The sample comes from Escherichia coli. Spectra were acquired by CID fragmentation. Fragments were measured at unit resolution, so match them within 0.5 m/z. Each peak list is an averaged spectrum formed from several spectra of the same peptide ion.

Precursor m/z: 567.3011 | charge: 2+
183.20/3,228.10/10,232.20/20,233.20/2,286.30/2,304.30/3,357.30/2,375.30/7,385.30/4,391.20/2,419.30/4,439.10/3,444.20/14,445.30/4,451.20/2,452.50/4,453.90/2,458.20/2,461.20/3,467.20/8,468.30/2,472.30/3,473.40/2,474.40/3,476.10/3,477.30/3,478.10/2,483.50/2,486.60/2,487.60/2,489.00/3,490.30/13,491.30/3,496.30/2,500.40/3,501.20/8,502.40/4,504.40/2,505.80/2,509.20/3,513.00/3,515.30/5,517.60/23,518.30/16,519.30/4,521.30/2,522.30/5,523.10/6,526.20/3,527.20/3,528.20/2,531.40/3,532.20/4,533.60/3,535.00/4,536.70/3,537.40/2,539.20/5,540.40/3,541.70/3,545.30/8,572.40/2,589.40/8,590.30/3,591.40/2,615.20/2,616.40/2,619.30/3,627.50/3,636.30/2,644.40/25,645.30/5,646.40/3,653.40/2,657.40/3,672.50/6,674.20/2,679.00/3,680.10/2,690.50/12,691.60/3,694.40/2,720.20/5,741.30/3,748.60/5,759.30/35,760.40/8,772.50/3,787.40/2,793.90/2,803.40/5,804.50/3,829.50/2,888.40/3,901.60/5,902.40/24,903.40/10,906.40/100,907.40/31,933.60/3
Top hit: VKFDVTPDGR (99%)
Modifications: none
Calculated mass: 1132.5877 Da
Bond coverage: 7 of 9
Protein: Protein TonB (tonB, P02929)
Location: 178-187
Species: Escherichia coli
What each peak is: b2+ (228.10) | y2+ (232.20) | b3-H2O+ (357.30) | b3+ (375.30) | y4+ (444.20) | y4+ iso1 (445.30) | b4-H2O+ (472.30) | b4+ (490.30) | b4+ iso1 (491.30) | y5+ (545.30) | b5+ (589.40) | b5+ iso1 (590.30) | y6+ (644.40) | y6+ iso1 (645.30) | b6-H2O+ (672.50) | b6+ (690.50) | b6+ iso1 (691.60) | y7+ (759.30) | y7+ iso1 (760.40) | b7+ (787.40) | b8+ (902.40) | b8+ iso1 (903.40) | y8+ (906.40) | y8+ iso1 (907.40)